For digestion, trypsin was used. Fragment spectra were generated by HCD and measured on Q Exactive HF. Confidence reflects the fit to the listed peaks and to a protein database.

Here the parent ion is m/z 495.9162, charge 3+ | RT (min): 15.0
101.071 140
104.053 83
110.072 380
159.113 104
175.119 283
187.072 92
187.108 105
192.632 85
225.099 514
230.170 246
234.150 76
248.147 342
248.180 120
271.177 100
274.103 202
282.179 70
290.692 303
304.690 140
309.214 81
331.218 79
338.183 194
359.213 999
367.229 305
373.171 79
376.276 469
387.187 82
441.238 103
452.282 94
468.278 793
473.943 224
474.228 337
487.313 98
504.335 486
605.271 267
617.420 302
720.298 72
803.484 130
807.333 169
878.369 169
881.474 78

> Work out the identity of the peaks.
175.12 y1
474.23 y4
605.27 y5
720.30 y6
807.33 y7
878.37 y8
367.23 b1
248.15 b2++
304.69 b3++
881.47 b6
441.24 b6++
274.10 int. ASD
387.19 int. IASD
101.07 Imm-Q
104.05 Imm-M
110.07 Imm-H
230.17 cleaved tag

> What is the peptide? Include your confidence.
[TMT6plex]-HQIASDMPSDR - near certain

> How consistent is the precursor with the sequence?
The theoretical value, m/z 495.9154, yields a relative error of +1.5 ppm.

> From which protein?
Regulating synaptic membrane exocytosis protein 2 (Rims2, Q9JIS1), residues 223 to 233.